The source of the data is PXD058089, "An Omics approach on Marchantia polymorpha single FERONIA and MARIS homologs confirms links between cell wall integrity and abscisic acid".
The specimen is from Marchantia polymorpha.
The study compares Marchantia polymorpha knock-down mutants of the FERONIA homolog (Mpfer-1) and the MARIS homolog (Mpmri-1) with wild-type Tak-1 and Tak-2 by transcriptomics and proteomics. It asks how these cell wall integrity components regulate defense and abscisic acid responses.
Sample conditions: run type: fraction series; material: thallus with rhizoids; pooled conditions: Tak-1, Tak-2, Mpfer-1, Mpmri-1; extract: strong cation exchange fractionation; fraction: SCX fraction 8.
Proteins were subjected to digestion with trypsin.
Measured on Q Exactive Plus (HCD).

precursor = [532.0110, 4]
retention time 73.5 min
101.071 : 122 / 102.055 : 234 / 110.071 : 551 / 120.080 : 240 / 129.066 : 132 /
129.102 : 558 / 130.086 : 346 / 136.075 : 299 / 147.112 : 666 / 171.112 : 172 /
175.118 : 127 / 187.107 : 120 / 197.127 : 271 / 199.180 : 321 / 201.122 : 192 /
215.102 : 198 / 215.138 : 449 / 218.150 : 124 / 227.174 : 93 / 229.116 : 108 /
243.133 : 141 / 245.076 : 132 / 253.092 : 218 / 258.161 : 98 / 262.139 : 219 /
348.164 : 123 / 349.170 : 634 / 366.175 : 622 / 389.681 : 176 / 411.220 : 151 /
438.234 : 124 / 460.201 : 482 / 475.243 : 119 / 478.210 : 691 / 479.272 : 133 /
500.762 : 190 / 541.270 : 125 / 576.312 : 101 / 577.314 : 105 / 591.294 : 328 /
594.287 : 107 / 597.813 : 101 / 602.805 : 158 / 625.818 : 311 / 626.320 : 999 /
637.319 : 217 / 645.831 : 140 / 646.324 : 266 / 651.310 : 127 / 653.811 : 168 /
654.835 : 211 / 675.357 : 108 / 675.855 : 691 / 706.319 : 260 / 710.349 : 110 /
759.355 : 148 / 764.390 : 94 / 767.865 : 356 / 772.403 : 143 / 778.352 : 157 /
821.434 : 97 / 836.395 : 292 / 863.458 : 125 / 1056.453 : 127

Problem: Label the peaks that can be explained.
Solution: 147.112 -> y1 +K | 262.139 -> y2 +D | 349.170 -> y3 +S | 478.210 -> y4 +E | 591.294 -> y5 +L | 706.319 -> y6 +D | 229.116 -> b2 +ID | 366.175 -> b3 +H | 594.287 -> b5 +LN[Deamidated] | 651.310 -> b6 +G | 764.390 -> b7 +I | 863.458 -> b8 +V | 500.762 -> b9++ +H | 602.805 -> b11++ +FG | 646.324 -> b12++ +S | 710.349 -> b13++ +Q | 767.865 -> b14++ +D | 129.102 -> y1-H2O | 130.086 -> y1-NH3 | 460.201 -> y4-H2O | 348.164 -> b3-H2O | 637.319 -> b12-H2O++ | 759.355 -> b14-NH3++ | 201.122 -> a2 | 171.112 -> int(GI) | 215.138 -> int(LE-CO) | 243.133 -> int(LE) | 253.092 -> int(DH) | 101.071 -> Q immonium | 102.055 -> E immonium | 110.071 -> H immonium | 120.080 -> F immonium

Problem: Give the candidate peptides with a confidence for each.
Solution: IDHLN[Deamidated]GIVHFGSQDLESDK
Probability: 98%
Runners-up: -

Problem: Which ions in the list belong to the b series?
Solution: b2, b3, b5, b6, b7, b8, b9, b11, b12, b13 and b14.

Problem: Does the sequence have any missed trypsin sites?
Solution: No site was missed.

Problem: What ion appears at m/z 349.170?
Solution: m/z 349.170, ion y3, the last 3 residues (SDK), charge 1+.

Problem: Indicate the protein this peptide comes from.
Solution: Eukaryotic translation initiation factor 3 subunit A (Mp_4g02610, A0AAF6B5K3), residues 497 to 515; it is shared, with other genes numbering 1.